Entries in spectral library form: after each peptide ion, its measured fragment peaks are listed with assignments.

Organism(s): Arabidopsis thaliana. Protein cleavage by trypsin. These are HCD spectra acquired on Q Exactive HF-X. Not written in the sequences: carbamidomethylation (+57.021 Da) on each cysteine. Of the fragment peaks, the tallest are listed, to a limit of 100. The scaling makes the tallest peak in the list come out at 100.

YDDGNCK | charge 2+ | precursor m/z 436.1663
101.07 2
102.06 14
107.05 2
110.07 100
112.09 1
118.09 1
119.05 4
127.09 1
129.07 6
129.10 11 y1-H2O
136.08 58 immonium Y
138.07 1
147.04 2
147.08 12
147.11 1 y1
155.09 2
156.08 48
158.08 2
159.11 1
160.08 2
167.09 1
175.07 5
175.12 3
178.09 3
188.07 3
199.07 1
201.09 2
202.09 2
202.11 2
214.11 1
221.14 1
223.11 18
227.07 1
231.12 8
233.09 2
245.08 1
247.13 7
251.10 3 a2
257.11 2
258.10 7
265.12 6
275.12 38
284.13 2
292.14 1
293.14 6
296.09 1
303.12 2
307.14 2 y2
314.10 1
332.11 1
352.66 2
393.19 3
394.17 12
412.18 5
421.19 2 y3
430.19 6
434.25 1
440.18 2
448.23 2
456.74 2
478.21 1 y4
522.25 1
549.24 3
550.25 2
567.25 5
593.24 2 y5
623.28 1
636.31 1
677.34 1
678.33 2
686.30 1
700.82 1
704.31 3
708.26 3 y6
841.39 2
842.37 2
Conf.: confident

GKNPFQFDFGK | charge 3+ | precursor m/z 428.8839
101.07 2 immonium Q
115.09 1
120.08 21 immonium F
123.04 2
123.08 1
129.10 7 y1-H2O
130.09 1 y1-NH3
141.10 1
147.11 2 y1
149.04 6
167.06 16
169.08 1
173.13 1
175.12 2
184.10 2
186.12 4 b2
201.12 1
204.13 5 y2
209.08 2
212.10 2
217.14 2
225.04 3
228.13 1
250.14 1
258.65 5
263.10 1
267.12 1
281.13 1
284.14 1
299.13 2
300.17 2 b3
324.99 1
341.02 10
341.15 1
343.00 3
351.20 5 y3
359.03 100
380.19 3 b4-NH3
384.22 1
394.21 2
466.23 2 y4
586.33 2
613.30 3 y5
724.33 2 y6-NH3
Conf.: confident

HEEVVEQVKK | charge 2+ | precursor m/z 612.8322
101.07 9 immonium Q
102.06 35 immonium E
110.07 100 immonium H
112.09 7
129.07 8
129.10 60 y1-H2O
130.09 7 y1-NH3
136.08 9
143.12 7
147.11 13 y1
149.04 5
156.08 25
157.06 6
158.09 8
159.08 12
166.05 16
167.06 18
175.12 49
181.10 13
188.04 5
205.06 7
209.09 10
211.07 6
221.08 7
223.07 25
228.13 6
228.17 5
229.08 8
239.07 10
239.09 28
239.12 7 a2
241.09 12
249.10 12 b2-H2O
257.08 28
258.11 5
267.11 30 b2
275.13 16
275.21 12 y2
285.01 14
287.01 14
292.13 16
299.06 22
300.06 9
301.06 18
303.18 12
310.14 15
320.12 18
337.15 7
338.13 19
347.17 14
355.07 56
357.07 90
358.07 19
363.17 7
367.16 6
368.16 5 a3
375.08 9
378.14 7 b3-H2O
380.06 10
391.16 6
392.06 12
394.18 6
396.15 5 b3
408.05 13
410.07 31
417.03 11
418.20 14
420.05 16
420.99 11
438.06 45
448.18 6
449.18 16
466.19 6
495.22 9 b4
501.27 5
505.24 21
522.13 9
548.25 15
570.36 14
574.26 9
592.27 39
594.28 17 b5
595.27 16
675.30 8
723.32 8 b6
732.33 33
733.33 37
740.33 6
796.32 14
797.33 26
803.36 27
804.37 29
851.39 17 b7
852.38 5
867.36 11
868.37 21
958.56 14 y8
1012.45 8
1076.45 6
1087.59 11 y9
Conf.: confident

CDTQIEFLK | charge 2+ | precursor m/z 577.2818
101.07 35 immonium Q
102.06 19 immonium E
104.05 15
110.07 31
112.09 7
115.09 8
120.08 84 immonium F
129.07 14
129.10 84 y1-H2O
130.07 25
130.09 37 y1-NH3
133.04 31 a1
133.06 31
133.09 7
136.08 100
143.12 42
145.10 12
147.04 13
147.08 7
147.11 59 y1
152.07 8
155.08 8
157.06 15
157.13 15
158.09 10
159.09 14
159.11 36
163.07 17
166.09 8
169.13 15
171.11 20
173.09 12
173.13 34
175.12 50
182.09 8
182.13 12
183.11 11
185.06 19
185.13 17
186.12 8
187.11 15
187.14 8
188.10 8
197.13 16
198.09 13
199.18 8
200.10 22
200.14 11
201.12 23
202.08 12
207.11 8
211.14 8
212.10 8
215.14 14
216.10 28
217.14 17
228.13 11
230.06 22
230.11 12
233.13 18
235.14 9
239.09 14
242.15 11
243.13 14
244.17 15
248.07 8 a2
249.16 9
256.14 9
258.16 10
259.10 10
260.08 8
260.20 21 y2
261.12 17
263.14 92
265.15 9
272.17 25
276.06 22 b2
277.12 13
285.01 9
297.16 16
299.06 12
313.19 21
315.16 16
355.07 28
357.25 13
364.19 8
377.11 13 b3
389.18 28
407.22 11
407.27 7 y3
418.21 9
470.26 8
485.29 12
505.24 9
536.31 13 y4
592.27 11
649.40 13 y5
803.36 12
878.50 11 y7
1001.42 8
Conf.: confident